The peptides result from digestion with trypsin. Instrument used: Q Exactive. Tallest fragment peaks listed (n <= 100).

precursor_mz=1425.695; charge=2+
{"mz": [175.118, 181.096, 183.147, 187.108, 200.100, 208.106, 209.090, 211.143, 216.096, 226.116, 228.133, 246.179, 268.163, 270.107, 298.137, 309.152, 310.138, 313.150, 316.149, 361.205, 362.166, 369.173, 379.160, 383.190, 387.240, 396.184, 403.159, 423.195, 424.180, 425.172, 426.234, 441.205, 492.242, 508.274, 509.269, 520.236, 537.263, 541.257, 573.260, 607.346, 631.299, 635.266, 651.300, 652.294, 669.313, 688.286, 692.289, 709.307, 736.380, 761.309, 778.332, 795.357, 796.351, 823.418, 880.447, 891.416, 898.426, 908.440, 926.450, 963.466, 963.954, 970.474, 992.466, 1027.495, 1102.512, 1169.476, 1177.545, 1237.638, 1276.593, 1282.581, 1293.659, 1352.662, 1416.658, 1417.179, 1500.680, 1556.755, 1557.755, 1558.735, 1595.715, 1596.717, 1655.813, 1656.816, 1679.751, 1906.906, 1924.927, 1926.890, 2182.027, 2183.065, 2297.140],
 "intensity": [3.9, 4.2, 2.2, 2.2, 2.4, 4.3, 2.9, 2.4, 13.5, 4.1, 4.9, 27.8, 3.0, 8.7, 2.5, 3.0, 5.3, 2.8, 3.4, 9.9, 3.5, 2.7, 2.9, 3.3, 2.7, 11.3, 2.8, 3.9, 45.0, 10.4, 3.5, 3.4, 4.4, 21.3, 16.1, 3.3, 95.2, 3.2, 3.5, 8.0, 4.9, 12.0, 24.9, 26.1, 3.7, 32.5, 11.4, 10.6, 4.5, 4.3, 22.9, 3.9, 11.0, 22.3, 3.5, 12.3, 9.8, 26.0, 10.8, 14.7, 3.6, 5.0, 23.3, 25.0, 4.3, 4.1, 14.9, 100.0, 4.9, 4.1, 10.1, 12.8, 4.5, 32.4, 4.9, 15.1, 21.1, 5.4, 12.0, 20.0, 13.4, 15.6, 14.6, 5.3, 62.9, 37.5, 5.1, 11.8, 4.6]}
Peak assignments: 246.179 y2, 361.205 y3, 508.274 y4, 607.346 y5, 736.380 y6, 823.418 y7, 970.474 y8, 1027.495 y9, 1237.638 y11, 1352.662 y12, 1556.755 y14, 1655.813 y15, 1924.927 y18, 2182.027 y21, 226.116 b2, 441.205 b4, 669.313 b6, 926.450 b9, 1906.906 y18-H2O, 208.106 b2-H2O, 209.090 b2-NH3, 309.152 b3-H2O, 310.138 b3-NH3, 423.195 b4-H2O, 424.180 b4-NH3, 537.263 b5-NH3, 651.300 b6-H2O, 652.294 b6-NH3, 709.307 b7-NH3, 795.357 b8-H2O, 796.351 b8-NH3, 908.440 b9-H2O, 1177.545 b12-H2O, 1276.593 b13-H2O, 1595.715 b16-H2O, 1596.717 b16-NH3, 1416.658 precursor-H2O 2+, 1417.179 precursor-NH3 2+, 183.147 internal-LP-CO, 211.143 internal-LP, 216.096 internal-TN, 228.133 internal-NL, 268.163 internal-LPG, 270.107 internal-PGD, 298.137 internal-SEV-H2O, 313.150 internal-PTN, 316.149 internal-SEV, 362.166 internal-VFD, 369.173 internal-PGDV, 383.190 internal-LPGD, 426.234 internal-PTNL, 541.257 internal-PTNLD, 573.260 internal-PGDVGF, 631.299 internal-PLGFSE, 1557.755 y14 M+1, 1656.816 y15 M+1
Assignment: QPTNLDGSLPGDVGFDPLGFSEVFDVK
Probability correct: 99%
Mods: none
Calculated monoisotopic mass: 2849.3760 Da
Explained intensity: 72%
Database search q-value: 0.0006
Precursor neutral mass: 2849.375 Da